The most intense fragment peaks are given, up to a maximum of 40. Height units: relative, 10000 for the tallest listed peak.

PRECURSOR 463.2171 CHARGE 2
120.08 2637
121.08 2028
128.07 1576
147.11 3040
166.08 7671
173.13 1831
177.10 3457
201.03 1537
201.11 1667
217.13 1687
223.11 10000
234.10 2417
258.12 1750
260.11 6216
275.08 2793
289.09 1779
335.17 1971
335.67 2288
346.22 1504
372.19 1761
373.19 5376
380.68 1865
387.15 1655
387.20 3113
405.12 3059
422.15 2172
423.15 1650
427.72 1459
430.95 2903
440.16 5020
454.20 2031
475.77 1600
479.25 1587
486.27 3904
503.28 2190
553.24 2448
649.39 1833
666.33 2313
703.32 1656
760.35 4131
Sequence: VC(cam)LIGC(cam)GF
P(correct): 70%
Could also be: VC(cam)LLGC(cam)GF 25%
Annotation (first sequence): 166.08: y1 | 223.11: y2 | 440.16: y4 | 553.24: y5 | 666.33: y6 | 260.11: b2 | 373.19: b3 | 486.27: b4 | 703.32: b6 | 760.35: b7 | 422.15: y4-H2O | 454.20: precursor-H2O++ | 387.20: C(cam)LI internal | 120.08: imm. F

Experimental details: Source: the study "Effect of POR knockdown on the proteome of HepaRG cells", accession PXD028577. Source organism: Homo sapiens. Experimental condition: strain: HepaRG; material: differentiated HepaRG cells. Proteolysis was carried out with trypsin. Instrument: 6550 iFunnel Q-TOF LC/MS.